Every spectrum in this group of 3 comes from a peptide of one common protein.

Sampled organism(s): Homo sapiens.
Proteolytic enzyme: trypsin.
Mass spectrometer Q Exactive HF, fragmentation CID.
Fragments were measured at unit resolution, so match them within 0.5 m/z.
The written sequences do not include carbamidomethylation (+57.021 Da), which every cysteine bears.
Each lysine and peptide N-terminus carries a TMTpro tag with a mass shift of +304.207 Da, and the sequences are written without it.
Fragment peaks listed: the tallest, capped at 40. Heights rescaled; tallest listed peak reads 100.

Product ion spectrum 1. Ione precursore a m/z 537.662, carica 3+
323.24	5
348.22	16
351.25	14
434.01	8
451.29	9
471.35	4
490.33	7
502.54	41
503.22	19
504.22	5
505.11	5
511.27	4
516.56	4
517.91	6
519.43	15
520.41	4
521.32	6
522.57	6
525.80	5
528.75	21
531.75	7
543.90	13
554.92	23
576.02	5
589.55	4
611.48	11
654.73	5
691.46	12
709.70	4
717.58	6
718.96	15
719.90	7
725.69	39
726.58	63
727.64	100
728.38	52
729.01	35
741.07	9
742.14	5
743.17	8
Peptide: EKLELSQR
Confidence: 95%
Alternatives: -
Fragment annotation: 554.92 is b4 2+; 503.22 is y4; 718.96 is b7 2+; 611.48 is b5 2+; 434.01 is b2 2+ or b1; 504.22 is y4 isotope; 589.55 is y7 2+

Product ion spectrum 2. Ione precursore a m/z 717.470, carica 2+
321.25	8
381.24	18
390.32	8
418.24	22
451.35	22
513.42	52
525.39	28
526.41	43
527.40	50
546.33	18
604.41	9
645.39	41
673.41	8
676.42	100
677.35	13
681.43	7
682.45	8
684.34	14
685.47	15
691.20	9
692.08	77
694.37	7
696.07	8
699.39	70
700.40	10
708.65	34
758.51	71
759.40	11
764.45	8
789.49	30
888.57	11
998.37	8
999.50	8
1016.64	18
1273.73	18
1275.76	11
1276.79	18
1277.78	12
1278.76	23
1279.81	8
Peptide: LQVLPQK
Confidence: 99%
Alternatives: -
Fragment annotation: 676.42 is y3; 758.51 is b4; 645.39 is b3; 708.65 is precursor-H2O 2+; 789.49 is y4; 451.35 is y1; 418.24 is b1; 1016.64 is y6; 546.33 is b2; 677.35 is y3 isotope; 888.57 is y5; 759.40 is b4 isotope; 390.32 is a1

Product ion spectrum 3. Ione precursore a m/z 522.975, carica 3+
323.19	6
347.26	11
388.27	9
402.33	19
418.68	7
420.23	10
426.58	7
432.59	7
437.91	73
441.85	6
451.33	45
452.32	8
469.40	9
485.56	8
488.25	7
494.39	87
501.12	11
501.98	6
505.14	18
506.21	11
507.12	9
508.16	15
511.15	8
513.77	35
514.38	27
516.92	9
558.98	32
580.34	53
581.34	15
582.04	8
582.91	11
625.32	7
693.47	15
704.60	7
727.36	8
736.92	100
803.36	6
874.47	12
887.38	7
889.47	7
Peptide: QQNQALEK
Confidence: 99%
Alternatives: -
Fragment annotation: 494.39 is b6 2+; 437.91 is b5 2+; 580.34 is y2; 451.33 is y1; 558.98 is b7 2+; 402.33 is b4 2+; 693.47 is y3; 581.34 is y2 isotope; 874.47 is b5; 347.26 is y3 2+; 452.32 is y1 isotope; 803.36 is b4

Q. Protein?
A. A-kinase anchor protein 9 (AKAP9, Q99996).